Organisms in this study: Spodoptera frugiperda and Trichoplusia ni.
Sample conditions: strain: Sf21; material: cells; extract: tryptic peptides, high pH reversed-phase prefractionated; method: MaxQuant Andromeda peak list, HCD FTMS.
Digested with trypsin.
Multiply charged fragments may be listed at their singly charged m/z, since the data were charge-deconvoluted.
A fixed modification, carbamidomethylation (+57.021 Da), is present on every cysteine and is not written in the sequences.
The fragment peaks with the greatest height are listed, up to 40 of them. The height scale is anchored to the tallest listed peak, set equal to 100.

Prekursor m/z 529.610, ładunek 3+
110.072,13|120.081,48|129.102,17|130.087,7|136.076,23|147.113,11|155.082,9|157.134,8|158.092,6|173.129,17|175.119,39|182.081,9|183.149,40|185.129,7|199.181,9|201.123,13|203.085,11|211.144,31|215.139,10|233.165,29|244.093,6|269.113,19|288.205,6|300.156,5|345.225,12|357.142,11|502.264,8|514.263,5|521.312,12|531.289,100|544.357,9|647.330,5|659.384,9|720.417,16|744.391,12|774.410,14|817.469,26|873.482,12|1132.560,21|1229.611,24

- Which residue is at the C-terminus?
  Arginine (R)

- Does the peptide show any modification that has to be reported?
  None.

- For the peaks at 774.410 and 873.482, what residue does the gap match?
  Difference 99.072, in line with valine (V) (residue mass 99.068).

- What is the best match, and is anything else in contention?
  PLFPGSDVDDQLKR - 99%

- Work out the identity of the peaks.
  - immonium F, 120.081
- y1-NH3, 158.092
- y1, 175.119
- a2, 183.149
- b2, 211.144
- int. PGSD, 357.142
- y4, 544.357
- y5, 659.384
- y6, 774.410
- y7, 873.482
- y10, 1132.560
- y11, 1229.611

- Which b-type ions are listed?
  b2.